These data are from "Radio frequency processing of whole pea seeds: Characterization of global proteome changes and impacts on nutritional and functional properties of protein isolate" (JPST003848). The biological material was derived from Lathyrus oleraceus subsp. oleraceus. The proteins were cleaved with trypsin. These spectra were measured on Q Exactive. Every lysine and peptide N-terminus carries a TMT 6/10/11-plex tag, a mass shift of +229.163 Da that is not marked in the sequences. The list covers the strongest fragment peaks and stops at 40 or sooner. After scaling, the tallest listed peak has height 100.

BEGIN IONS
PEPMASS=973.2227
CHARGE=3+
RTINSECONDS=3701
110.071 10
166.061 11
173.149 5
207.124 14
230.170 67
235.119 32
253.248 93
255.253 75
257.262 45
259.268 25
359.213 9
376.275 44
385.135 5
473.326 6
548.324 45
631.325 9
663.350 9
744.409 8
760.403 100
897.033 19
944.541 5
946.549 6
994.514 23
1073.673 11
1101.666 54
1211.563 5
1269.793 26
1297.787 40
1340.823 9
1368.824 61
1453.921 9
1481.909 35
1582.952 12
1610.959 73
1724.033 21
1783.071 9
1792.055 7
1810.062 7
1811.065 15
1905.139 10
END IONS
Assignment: ENGTLKPVAIELSLPHPDGDK (confidence 0.99)
Modifications: only the fixed ones
Chemical formula: C122[13C]12H220N29[15N]3O39
Precursor mass error: -2.3 ppm
Intensity explained: 72%
Backbone bonds with an ion: 15 of 20
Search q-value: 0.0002
Observed mass: 2916.646 Da
Residues the ladder does not order: N2-T4, P7-V8, P15-H16, G19-D20
Identified fragments: 376.275 (y1), 548.324 (y3), 663.350 (y4), 760.403 (y5), 994.514 (y7), 359.213 (b1), 631.325 (b4), 744.409 (b5), 1101.666 (b6), 1297.787 (b8), 1368.824 (b9), 1481.909 (b10), 1610.959 (b11), 1724.033 (b12), 1811.065 (b13), 897.033 (b13-H2O++), 1073.673 (a6), 1269.793 (a8), 1340.823 (a9), 1453.921 (a10), 1582.952 (a11), 1783.071 (a13), 207.124 (internal-PH-CO), 235.119 (internal-PH), 385.135 (internal-PDGD), 110.071 (imm(H)), 230.170 (tag ion)